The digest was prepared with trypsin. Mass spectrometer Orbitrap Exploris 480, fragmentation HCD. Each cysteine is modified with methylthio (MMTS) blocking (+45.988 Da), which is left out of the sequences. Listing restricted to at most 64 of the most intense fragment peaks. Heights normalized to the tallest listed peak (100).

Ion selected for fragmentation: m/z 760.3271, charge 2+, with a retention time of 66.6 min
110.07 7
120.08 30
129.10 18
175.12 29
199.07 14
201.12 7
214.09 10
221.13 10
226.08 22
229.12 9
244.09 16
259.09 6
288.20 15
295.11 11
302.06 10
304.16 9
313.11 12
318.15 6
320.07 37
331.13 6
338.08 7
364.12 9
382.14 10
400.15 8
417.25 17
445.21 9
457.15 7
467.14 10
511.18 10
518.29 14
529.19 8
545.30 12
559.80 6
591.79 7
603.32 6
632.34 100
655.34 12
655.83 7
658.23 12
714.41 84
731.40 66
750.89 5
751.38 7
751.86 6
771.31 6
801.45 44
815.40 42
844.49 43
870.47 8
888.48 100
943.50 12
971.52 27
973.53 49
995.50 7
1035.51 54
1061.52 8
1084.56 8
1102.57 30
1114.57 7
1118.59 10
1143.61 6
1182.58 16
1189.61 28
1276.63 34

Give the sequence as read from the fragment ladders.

For the precursor at m/z 760.3271 in charge state 2+, the neutral mass is 1518.640 Da.

y ladder (C-terminus first), start = water + proton (19.018):
y1 175.12: +156.10 = R
y2 288.20: +113.08 = L/I
y3 417.25: +129.05 = E
y4 518.29: +101.04 = T
y6 714.41: +196.12 = a gap that fits P + V (order open)
y7 801.45: +87.04 = S
y8 888.48: +87.03 = S
y9 1035.51: +147.03 = M(+15.99)
y10 1182.58: +147.07 = F
Subtract the last y ion from the whole peptide (MH+): 337.07 = an unresolved gap

Combined: {337.07}FM[+15.9949]SS{196.12}TELR. These steps give only the mass of each gap. L stands for leucine or isoleucine, which have the same mass.

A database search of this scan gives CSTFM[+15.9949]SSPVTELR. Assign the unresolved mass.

C[+45.9877]ST weighs 337.077, for the gap of 337.07.
PV weighs 196.121, for the gap of 196.12.
Whole peptide: calculated 1518.652 Da, measured 1518.640.

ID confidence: 0.90
Peaks accounted for:
y1 175.12
y2 288.20
y3 417.25
y4 518.29
y6 714.41
y7 801.45
y8 888.48
y9 1035.51
y10 1182.58
y10++ 591.79
b3 338.08
y8-H2O 870.47
y9-CH4SO 971.52
y10-CH4SO 1118.59
y10-CH4SO++ 559.80
b3-H2O 320.07
b4-H2O 467.14
immonium F 120.08